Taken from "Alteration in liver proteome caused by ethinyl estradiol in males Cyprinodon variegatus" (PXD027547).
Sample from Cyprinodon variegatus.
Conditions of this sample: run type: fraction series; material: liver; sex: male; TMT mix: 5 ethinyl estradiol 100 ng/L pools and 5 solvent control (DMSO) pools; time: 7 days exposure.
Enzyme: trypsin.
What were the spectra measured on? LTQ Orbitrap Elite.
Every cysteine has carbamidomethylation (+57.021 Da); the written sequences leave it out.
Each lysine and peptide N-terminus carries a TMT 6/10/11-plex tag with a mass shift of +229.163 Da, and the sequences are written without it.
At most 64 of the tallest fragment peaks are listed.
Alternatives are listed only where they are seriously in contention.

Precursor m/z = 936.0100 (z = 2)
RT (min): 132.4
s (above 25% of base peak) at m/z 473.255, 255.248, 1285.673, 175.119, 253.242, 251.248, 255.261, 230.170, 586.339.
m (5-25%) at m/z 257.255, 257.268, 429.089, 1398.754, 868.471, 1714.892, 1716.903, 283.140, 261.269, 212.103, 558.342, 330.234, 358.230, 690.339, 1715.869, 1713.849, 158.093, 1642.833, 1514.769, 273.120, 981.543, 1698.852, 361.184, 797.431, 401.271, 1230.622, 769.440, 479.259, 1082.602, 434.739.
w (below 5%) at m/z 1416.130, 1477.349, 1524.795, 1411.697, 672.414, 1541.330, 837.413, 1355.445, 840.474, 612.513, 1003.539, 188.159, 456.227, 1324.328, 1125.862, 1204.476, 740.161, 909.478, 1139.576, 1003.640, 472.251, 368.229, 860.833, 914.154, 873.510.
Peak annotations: 175.119 is y1 | 361.184 is y3 | 690.339 is y6 | 1003.539 is y9 | 1285.673 is y12 | 1398.754 is y13 | 358.230 is b1 | 473.255 is b2 | 586.339 is b3 | 797.431 is b5 | 868.471 is b6 | 1082.602 is b8 | 158.093 is y1-NH3 | 273.120 is y2-NH3 | 456.227 is b2-NH3 | 330.234 is a1 | 558.342 is a3 | 769.440 is a5 | 840.474 is a6 | 212.103 is internal PN | 283.140 is internal PNA | 230.170 is tag ion
Leading candidate: QDLPNALTVSELADR
Assignment confidence: 99%
PTMs: only the fixed ones
Theoretical neutral mass: 1869.9999 Da
Error: +3.0 ppm
Cleavages seen: 9 of 14
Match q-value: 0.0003
Residues whose order the peaks leave open: P4-N5, L7-T8, S10-L12, A13-D14